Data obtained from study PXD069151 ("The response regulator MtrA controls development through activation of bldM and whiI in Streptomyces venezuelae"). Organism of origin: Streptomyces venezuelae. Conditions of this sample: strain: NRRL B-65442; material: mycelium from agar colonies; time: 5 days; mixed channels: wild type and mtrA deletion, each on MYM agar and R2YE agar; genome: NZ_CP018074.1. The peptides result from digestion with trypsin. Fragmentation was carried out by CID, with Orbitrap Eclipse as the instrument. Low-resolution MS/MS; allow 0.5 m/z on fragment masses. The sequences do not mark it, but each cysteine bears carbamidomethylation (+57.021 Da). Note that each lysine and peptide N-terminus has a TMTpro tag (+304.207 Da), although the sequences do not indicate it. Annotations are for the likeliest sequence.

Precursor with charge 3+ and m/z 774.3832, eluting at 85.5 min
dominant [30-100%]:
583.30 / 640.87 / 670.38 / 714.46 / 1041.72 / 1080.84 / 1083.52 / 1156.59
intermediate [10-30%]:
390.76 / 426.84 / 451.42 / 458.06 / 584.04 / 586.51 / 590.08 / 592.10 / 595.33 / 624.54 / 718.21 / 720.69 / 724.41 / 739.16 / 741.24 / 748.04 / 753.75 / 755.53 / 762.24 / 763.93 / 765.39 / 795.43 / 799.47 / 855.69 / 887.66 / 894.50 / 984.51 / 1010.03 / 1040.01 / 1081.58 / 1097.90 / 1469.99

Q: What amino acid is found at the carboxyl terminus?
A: Arginine, i.e. R.

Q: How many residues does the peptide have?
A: Length: 17 residues.

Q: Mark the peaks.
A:
- b4^2+, 426.84
- b7^2+, 583.30
- y5, 595.33
- b8^2+, 640.87
- b9^2+, 714.46
- y6, 724.41
- b10^2+, 763.93
- y7, 795.43
- b11^2+, 799.47
- y8, 894.50
- b14^2+, 1010.03
- y9, 1041.72
- y10, 1156.59
- y13, 1469.99

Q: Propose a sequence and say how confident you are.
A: {"FREDVVDDFVAEYEAGR": 0.99}

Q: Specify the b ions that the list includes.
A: b4, b7, b8, b9, b10, b11 and b14.

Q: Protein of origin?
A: tRNA-specific 2-thiouridylase MnmA (mnmA, A0A5P2ANV3), residues 90 to 106.

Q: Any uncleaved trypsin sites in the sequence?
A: n = 1; after R2.